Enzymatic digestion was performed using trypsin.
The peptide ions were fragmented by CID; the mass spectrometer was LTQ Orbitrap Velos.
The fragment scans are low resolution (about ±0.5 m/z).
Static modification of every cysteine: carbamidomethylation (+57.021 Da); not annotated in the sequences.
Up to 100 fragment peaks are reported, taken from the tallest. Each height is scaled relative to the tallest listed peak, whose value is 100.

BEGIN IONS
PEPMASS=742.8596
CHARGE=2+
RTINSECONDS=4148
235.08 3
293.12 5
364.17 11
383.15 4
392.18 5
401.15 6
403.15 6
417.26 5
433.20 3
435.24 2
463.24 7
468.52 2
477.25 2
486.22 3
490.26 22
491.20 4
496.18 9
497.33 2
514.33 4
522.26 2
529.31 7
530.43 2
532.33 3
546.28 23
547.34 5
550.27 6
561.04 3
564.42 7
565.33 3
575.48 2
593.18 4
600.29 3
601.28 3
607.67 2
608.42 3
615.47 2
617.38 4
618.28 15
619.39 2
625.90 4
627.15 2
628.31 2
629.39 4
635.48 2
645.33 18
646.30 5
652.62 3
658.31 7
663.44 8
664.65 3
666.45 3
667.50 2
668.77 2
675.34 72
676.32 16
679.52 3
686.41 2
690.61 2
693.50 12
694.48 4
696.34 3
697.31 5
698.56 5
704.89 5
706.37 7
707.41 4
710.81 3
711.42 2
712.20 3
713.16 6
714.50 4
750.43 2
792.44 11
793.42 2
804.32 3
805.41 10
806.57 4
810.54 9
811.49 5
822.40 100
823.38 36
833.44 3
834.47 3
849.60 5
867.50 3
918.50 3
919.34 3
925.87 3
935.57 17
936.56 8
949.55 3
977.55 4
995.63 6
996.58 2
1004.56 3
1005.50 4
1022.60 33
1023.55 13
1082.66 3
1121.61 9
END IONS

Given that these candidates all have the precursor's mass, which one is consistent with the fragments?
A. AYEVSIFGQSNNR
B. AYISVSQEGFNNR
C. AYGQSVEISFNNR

Answer: A
Compare the matched b and y ions: 21 for A, 10 for B and 8 for C.

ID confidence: 0.99
Explained peaks: b2 = 235.08, b3 = 364.17, y3 = 403.15, a4 = 435.24, b4 = 463.24, y4 = 490.26, y4+i = 491.20, a5 = 522.26, b5-H2O = 532.33, b5 = 550.27, y5-H2O = 600.29, y5 = 618.28, y5+i = 619.39, b6-H2O = 645.33, b6-H2O+i = 646.30, y6-NH3 = 658.31, b6 = 663.44, y6 = 675.34, y6+i = 676.32, b7-H2O = 792.44, b7-H2O+i = 793.42, y7-NH3 = 805.41, y7-NH3+i = 806.57, b7 = 810.54, b7+i = 811.49, y7 = 822.40, y7+i = 823.38, b8 = 867.50, y8-NH3 = 918.50, y8 = 935.57, y8+i = 936.56, b9-H2O = 977.55, y9-H2O = 1004.56, y9-NH3 = 1005.50, y9 = 1022.60, y9+i = 1023.55, y10 = 1121.61